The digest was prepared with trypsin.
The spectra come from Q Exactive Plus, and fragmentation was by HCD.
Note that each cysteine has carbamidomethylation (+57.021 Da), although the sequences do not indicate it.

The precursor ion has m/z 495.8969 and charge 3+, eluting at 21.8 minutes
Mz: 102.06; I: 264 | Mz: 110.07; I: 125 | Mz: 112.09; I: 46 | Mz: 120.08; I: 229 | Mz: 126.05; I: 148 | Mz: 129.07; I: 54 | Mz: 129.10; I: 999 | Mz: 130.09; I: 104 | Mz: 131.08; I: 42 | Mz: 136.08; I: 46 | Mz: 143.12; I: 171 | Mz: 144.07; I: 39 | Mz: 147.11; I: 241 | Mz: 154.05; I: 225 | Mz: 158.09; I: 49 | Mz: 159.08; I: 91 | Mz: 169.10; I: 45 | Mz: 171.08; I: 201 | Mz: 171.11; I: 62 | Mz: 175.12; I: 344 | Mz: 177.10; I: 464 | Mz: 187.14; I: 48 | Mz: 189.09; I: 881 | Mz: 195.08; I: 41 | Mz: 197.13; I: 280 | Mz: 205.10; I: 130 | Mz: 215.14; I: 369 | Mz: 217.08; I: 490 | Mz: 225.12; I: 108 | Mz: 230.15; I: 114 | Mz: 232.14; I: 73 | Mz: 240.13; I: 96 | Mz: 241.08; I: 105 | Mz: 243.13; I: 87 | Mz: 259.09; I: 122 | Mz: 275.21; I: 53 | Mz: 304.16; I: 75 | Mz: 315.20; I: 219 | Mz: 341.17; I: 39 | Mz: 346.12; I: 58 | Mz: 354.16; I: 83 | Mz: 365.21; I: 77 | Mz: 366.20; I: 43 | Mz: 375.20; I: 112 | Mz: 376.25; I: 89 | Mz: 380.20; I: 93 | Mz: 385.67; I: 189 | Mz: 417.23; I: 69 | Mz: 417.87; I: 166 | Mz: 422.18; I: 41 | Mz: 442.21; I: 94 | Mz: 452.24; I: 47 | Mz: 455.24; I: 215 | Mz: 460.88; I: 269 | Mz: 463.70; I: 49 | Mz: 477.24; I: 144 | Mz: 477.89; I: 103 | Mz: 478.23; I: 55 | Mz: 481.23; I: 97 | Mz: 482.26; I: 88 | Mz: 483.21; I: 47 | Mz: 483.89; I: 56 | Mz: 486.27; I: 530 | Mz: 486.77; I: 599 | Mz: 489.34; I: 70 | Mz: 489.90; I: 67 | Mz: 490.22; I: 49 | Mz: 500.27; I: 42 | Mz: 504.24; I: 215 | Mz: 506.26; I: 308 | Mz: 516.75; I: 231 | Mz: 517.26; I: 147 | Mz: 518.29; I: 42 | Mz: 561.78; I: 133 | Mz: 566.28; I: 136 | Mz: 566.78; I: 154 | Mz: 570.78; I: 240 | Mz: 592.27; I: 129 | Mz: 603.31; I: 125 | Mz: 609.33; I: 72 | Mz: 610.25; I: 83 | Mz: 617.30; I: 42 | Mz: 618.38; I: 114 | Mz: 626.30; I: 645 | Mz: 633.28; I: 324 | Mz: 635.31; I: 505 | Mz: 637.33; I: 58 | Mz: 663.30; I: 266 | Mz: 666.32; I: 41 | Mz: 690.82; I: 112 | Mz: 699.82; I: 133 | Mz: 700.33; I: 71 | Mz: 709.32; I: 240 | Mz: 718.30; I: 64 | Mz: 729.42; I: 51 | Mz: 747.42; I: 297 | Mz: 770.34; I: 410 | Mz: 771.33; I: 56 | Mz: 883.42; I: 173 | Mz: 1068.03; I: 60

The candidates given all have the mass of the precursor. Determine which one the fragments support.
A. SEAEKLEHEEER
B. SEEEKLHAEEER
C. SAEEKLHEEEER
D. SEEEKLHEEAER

Answer: D

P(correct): 0.99
Explained peaks: 175.12 -> y1, 304.16 -> y2, 375.20 -> y3, 504.24 -> y4, 633.28 -> y5, 770.34 -> y6, 385.67 -> y6 2+, 883.42 -> y7, 442.21 -> y7 2+, 506.26 -> y8 2+, 570.78 -> y9 2+, 635.31 -> y10 2+, 699.82 -> y11 2+, 217.08 -> b2, 346.12 -> b3, 158.09 -> y1-NH3, 561.78 -> y9-H2O 2+, 626.30 -> y10-H2O 2+, 690.82 -> y11-H2O 2+, 189.09 -> a2, 489.90 -> precursor-H2O 3+, 490.22 -> precursor-NH3 3+, 500.27 -> internal EEKL, 102.06 -> imm(E), 110.07 -> imm(H), 112.09 -> imm(R-NH3)